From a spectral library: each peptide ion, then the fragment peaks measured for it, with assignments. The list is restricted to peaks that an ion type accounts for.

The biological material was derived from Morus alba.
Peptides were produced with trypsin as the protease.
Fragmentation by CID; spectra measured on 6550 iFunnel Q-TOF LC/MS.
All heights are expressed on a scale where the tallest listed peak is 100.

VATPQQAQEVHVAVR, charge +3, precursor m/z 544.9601
[70.0638 16] (immonium P)
[72.0795 34] (immonium V)
[84.0436 13] (immonium E-H2O)
[143.1178 35] (a2)
[171.1119 100] (b2)
[272.1638 28] (b3)
[340.7142 9] (y6^2+)
[345.2209 13] (y3)
[454.5798 98] (y12^3+)
[469.2567 8] (y8^2+)
[538.9607 53] (precursor-H2O^3+)
[568.8068 14] (y10^2+)
[681.3737 65] (y12^2+)
[731.8847 19] (y13^2+)
[767.4148 11] (y14^2+)
[767.9117 12] (y14^2+ iso1)
[1342.6888 7] (b13-NH3)
Confidence: fairly confident

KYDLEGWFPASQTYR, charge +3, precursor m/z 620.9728
[70.0650 22] (immonium P)
[74.0603 8] (immonium T)
[86.0953 31] (immonium L/I)
[120.0797 100] (immonium F)
[141.1021 13] (internal-PA-CO)
[159.0905 24] (immonium W)
[169.0959 7] (internal-PA)
[175.1181 11] (y1)
[379.1979 6] (a3)
[411.7068 51] (y7^2+)
[485.2371 11] (y8^2+)
[520.2673 6] (b4)
[649.3212 7] (b5)
[654.3235 12] (y5)
[706.3351 6] (b6)
[707.3430 7] (y6-H2O)
[725.3533 9] (y6)
[822.4059 40] (y7)
[892.4130 18] (b7)
[1039.4828 15] (b8)
Confidence: confident

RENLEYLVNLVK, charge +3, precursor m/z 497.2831
[74.0600 7] (y1^2+)
[84.0809 7] (immonium K-NH3)
[86.0957 100] (immonium L/I)
[102.0554 40] (immonium E)
[103.0572 7] (immonium E iso1)
[130.0863 5] (y1-NH3)
[136.0759 29] (immonium Y)
[214.1205 13] (internal-VN)
[321.6674 18] (b5^2+)
[334.7204 6] (y6-NH3^2+)
[400.1949 23] (b3)
[424.7583 17] (y7^2+)
[459.7402 7] (b7^2+)
[473.3063 13] (y4)
[513.2778 33] (b4)
[572.3749 26] (y5)
[614.3265 8] (b10-NH3^2+)
[642.3188 46] (b5)
[685.4636 22] (y6)
[805.3784 31] (b6)
[848.5181 24] (y7)
[918.4714 9] (b7)
Confidence: confident